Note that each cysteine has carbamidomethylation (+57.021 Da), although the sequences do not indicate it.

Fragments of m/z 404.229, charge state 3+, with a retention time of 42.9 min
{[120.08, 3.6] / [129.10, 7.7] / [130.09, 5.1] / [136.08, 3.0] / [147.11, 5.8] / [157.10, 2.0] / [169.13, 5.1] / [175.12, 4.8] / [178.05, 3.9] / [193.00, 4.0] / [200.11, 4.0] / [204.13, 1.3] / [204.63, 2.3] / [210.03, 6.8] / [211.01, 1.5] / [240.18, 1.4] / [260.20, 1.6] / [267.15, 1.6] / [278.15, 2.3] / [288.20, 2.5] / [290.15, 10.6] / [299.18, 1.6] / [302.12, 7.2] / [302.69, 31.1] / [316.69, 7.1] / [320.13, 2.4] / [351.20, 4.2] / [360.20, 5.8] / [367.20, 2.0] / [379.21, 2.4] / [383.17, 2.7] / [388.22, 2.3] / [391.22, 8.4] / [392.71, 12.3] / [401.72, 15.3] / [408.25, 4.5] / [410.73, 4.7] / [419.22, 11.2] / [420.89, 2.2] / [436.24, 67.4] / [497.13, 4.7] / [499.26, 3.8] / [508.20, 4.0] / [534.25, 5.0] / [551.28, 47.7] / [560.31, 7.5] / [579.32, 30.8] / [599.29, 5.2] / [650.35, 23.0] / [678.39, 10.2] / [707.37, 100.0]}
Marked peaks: 129.10: y1-H2O, 130.09: y1-NH3, 147.11: y1, 200.11: b1, 260.20: y2, 267.15: b4²⁺, 299.18: b2, 302.12: STM-H2O internal, 316.69: b5²⁺, 320.13: STM internal, 351.20: b6-H2O²⁺, 360.20: b6²⁺, 388.22: y7²⁺, 401.72: b7-H2O²⁺, 408.25: a3, 410.73: b7²⁺, 419.22: b3-NH3, 436.24: b3, 579.32: y5, 678.39: y6
Best candidate: (+43.01)-RVHPVSTMIK [fairly high, 85%]
PTMs: carbamylation on the N-terminus
Chemical formula: C52H91N17O14S
Bonds covered: 9 of 9
Source protein: L-lactate dehydrogenase A chain (LDHA, P00338)
Residues: 269-278
Organism: Homo sapiens
Residues the ladder does not order: none

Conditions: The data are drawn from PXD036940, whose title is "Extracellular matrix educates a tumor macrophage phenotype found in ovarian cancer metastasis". The sample derives from Homo sapiens. Decellularized tissue sections; ECM enriched, solubilized in 8 M urea, reduced, alkylated, Lys-C and trypsin digested; label-free nanoUPLC-MS/MS (Orbitrap), Mascot search. The sample: clinical group: ovarian cancer metastasis; extract: ECM enrichment, urea solubilization, trypsin digest. The enzyme used for digestion was trypsin. Spectrometer: Q Exactive.